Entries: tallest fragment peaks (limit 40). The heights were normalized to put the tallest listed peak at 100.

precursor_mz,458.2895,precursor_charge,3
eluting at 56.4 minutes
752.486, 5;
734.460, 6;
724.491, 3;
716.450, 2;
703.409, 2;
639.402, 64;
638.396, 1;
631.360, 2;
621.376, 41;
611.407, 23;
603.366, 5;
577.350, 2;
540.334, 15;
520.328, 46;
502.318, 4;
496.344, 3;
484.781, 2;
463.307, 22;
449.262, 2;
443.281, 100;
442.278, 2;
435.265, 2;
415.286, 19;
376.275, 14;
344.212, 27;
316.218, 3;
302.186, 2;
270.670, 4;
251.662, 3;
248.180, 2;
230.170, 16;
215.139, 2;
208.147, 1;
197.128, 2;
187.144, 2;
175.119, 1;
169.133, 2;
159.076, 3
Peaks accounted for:
m/z 376.275: y1
m/z 463.307: y2
m/z 520.328: y3
m/z 621.376: y4
m/z 734.460: y5
m/z 344.212: b1
m/z 443.281: b2
m/z 540.334: b3
m/z 639.402: b4
m/z 752.486: b5
m/z 502.318: y3-H2O
m/z 251.662: y3-H2O 2+
m/z 603.366: y4-H2O
m/z 302.186: y4-H2O 2+
m/z 716.450: y5-H2O
m/z 316.218: a1
m/z 415.286: a2
m/z 611.407: a4
m/z 724.491: a5
m/z 159.076: TG internal
m/z 169.133: VP-CO internal
m/z 187.144: IT-CO internal
m/z 197.128: VP internal
m/z 215.139: IT internal
m/z 230.170: intact tag
Peptide matches:
  (tmt)-NVPVITGSK(tmt): 99%
PTMs: a TMT 6/10/11-plex tag on the N-terminus and a TMT 6/10/11-plex tag on K9 | Monoisotopic mass: 1371.8491 Da | Precursor error: -1.8 ppm | Explained intensity: 95% | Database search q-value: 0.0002 | Protein match: Prohibitin 1 (Phb1, P24156) | Organism: Drosophila melanogaster | Residues whose order the peaks leave open: none

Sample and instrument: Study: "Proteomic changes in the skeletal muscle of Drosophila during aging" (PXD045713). Organism of origin: Drosophila melanogaster. The sample: run type: fraction series; strain: w1118; material: thorax (skeletal muscle), male; mixed conditions: age 1 week and 8 weeks; fraction: 2. Digestion was done with trypsin. Note that the data were acquired on Orbitrap Fusion with HCD fragmentation.